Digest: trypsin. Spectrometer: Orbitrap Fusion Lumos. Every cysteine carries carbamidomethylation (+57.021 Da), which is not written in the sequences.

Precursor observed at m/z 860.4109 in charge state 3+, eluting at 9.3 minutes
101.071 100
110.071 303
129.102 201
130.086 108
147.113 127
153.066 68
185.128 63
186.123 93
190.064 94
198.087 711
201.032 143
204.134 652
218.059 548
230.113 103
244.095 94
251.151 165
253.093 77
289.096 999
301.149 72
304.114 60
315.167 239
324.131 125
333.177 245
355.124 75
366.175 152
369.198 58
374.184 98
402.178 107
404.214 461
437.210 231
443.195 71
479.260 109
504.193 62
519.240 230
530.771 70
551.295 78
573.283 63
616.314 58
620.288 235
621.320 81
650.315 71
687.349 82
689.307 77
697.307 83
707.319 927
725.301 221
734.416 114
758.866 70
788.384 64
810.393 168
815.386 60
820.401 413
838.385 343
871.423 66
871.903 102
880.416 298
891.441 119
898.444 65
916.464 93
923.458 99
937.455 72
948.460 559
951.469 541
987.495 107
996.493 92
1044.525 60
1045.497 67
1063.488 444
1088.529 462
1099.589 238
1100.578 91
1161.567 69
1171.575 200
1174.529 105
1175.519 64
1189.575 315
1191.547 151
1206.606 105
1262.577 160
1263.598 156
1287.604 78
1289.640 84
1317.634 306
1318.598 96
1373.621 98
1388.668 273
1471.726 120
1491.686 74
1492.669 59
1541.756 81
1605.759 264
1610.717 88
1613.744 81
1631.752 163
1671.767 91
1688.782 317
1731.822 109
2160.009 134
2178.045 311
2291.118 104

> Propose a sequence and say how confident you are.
{"GCALADHLLHTQAQDGAISTDAEGK": "99%"}

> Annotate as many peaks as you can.
m/z 147.113: y1
m/z 204.134: y2
m/z 333.177: y3
m/z 404.214: y4
m/z 519.240: y5
m/z 620.288: y6
m/z 707.319: y7
m/z 820.401: y8
m/z 891.441: y9
m/z 948.460: y10
m/z 1063.488: y11
m/z 1191.547: y12
m/z 1262.577: y13
m/z 1491.686: y15
m/z 871.423: y17^2+
m/z 996.493: y19^2+
m/z 2178.045: y21
m/z 2291.118: y22
m/z 218.059: b2
m/z 289.096: b3
m/z 402.178: b4
m/z 725.301: b7
m/z 838.385: b8
m/z 951.469: b9
m/z 1088.529: b10
m/z 1189.575: b11
m/z 1317.634: b12
m/z 1388.668: b13
m/z 758.866: b14^2+
m/z 1631.752: b15
m/z 1688.782: b16
m/z 880.416: b17^2+
m/z 129.102: y1-H2O
m/z 130.086: y1-NH3
m/z 186.123: y2-H2O
m/z 315.167: y3-H2O
m/z 689.307: y7-H2O
m/z 1174.529: y12-NH3
m/z 1373.621: y14-NH3
m/z 987.495: y19-H2O^2+
m/z 2160.009: y21-H2O
m/z 1171.575: b11-H2O
m/z 650.315: b12-H2O^2+
m/z 1613.744: b15-H2O
m/z 1671.767: b16-NH3
m/z 871.903: b17-NH3^2+
m/z 190.064: a2
m/z 374.184: a4
m/z 697.307: a7
m/z 810.393: a8
m/z 1289.640: a12
m/z 185.128: int(AL)
m/z 230.113: int(TQ)
m/z 251.151: int(HL)
m/z 253.093: int(DH)
m/z 301.149: int(TQA)
m/z 304.114: int(STD)
m/z 324.131: int(ADH)
m/z 366.175: int(DHL)
m/z 437.210: int(LADH)
m/z 479.260: int(DHLL)
m/z 101.071: Q immonium
m/z 110.071: H immonium

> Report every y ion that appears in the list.
y1, y2, y3, y4, y5, y6, y7, y8, y9, y10, y11, y12, y13, y15, y17, y19, y21 and y22.